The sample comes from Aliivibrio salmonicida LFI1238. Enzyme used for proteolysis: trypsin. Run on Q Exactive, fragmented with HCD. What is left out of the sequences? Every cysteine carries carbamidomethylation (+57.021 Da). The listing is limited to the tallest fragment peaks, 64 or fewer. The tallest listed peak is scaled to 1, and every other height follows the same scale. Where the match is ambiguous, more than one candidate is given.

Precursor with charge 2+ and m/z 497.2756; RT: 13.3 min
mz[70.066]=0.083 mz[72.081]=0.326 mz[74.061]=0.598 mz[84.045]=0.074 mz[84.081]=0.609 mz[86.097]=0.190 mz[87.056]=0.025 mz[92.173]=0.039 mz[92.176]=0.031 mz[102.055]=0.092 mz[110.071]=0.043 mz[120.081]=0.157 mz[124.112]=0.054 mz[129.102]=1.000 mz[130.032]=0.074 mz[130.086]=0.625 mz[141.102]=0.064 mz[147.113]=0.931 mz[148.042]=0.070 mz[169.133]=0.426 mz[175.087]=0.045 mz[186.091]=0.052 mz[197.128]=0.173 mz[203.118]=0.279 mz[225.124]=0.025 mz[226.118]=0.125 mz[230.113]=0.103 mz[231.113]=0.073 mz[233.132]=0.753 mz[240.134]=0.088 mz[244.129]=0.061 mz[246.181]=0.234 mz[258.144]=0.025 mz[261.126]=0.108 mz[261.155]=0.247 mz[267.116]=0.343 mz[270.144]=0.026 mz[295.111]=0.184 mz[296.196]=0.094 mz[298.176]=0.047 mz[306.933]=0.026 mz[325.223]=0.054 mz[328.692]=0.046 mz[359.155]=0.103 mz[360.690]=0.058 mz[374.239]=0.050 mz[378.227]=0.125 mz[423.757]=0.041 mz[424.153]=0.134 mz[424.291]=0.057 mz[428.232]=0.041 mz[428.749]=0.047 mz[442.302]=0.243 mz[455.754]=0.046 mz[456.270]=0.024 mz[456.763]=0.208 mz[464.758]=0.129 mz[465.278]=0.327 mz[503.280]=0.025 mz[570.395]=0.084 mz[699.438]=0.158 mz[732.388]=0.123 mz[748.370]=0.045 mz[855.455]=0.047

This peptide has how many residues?
Residue count: 8.

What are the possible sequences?
1. M(ox)FEKPVVK (99%)

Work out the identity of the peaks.
70.07	imm. P
72.08	imm. V
84.05	imm. E-H2O
84.08	imm. K-NH3
102.06	imm. E
120.08	imm. F
129.10	y1-H2O
130.09	y1-NH3
147.11	y1
231.11	b2-CH4SO
246.18	y2
267.12	a2
295.11	b2
296.20	internal PVV
325.22	internal KPV
423.76	y7^2
424.15	b3
424.29	y4-H2O
442.30	y4
465.28	p-CH4SO^2
570.40	y5
699.44	y6
748.37	b6

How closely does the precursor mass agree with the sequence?
Computed m/z 497.2755, giving +0.2 ppm error.

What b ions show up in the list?
b2, b3 and b6.

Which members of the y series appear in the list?
y1, y2, y4, y5, y6 and y7.

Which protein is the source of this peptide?
Polyribonucleotide nucleotidyltransferase (pnp, B6ENE6), residues 1 to 8.